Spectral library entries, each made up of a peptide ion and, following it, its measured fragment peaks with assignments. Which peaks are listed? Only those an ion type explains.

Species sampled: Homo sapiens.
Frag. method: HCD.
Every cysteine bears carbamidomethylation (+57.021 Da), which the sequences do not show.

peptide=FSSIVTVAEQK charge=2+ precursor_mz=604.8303
120.081 70 Imm-F
129.102 14 y1-18
130.086 9 y1-17
147.113 12 y1
173.128 23 int(SI-28)
201.123 17 int(SI)
207.113 47 a2
217.097 20 b2-18
235.107 29 b2
257.160 10 y2-18
258.144 17 y2-17
270.144 8 int(SSI-18)
275.171 20 y2
288.156 6 int(SSI)
304.129 54 b3-18
322.140 9 b3
329.145 7 int(AEQ)
386.203 15 y3-18
404.212 11 y3
417.213 17 b4-18
435.226 5 b4
475.250 44 y4
478.776 5 y9-18^2
574.320 28 y5
675.367 99 y6
774.434 100 y7
887.522 19 y8
974.550 56 y9
1061.585 21 y10
Certainty: very strong, 99%

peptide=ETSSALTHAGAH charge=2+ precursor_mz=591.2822
102.055 12 a1
110.072 100 Imm-H
129.066 12 int(AG)
156.077 77 y1
185.127 15 int(AL)
203.103 27 a2
209.103 10 y2-18
213.087 35 b2-18
227.114 10 y2
231.096 14 b2
239.113 10 int(TH)
284.137 23 y3
300.120 15 b3-18
337.162 15 y4-18
353.686 12 y7^2
355.173 38 y4
387.152 9 b4-18
389.203 15 y8^2
458.188 11 b5-18
467.232 9 y10-18^2
476.235 17 y10^2
492.231 38 y5
582.280 26 p-18^2
593.278 51 y6
706.364 33 y7
777.397 23 y8
864.440 15 y9
951.466 32 y10
Certainty: very strong, 99%

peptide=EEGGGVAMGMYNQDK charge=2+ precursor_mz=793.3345
129.102 17 y1-18
136.076 8 Imm-Y
147.113 6 y1
172.072 6 int(GGG)
231.097 20 a2
241.081 20 b2-18
243.109 7 int(NQ)
259.092 8 b2
262.140 7 y2
271.140 5 int(GGGV)
298.103 10 b3-18
355.123 13 b4-18
372.188 11 y3-18
373.173 6 y3-17
390.198 8 y3
412.146 47 b5-18
487.214 8 y4-17
504.241 24 y4
511.214 24 b6-18
582.251 13 b7-18
650.275 6 y5-17
667.304 26 y5
798.344 13 y6
855.365 86 y7
969.378 5 y8-17
986.406 62 y8
1057.444 100 y9
1156.512 10 y10
1213.527 10 y11
1270.551 9 y12
1327.576 19 y13
Certainty: very strong, 99%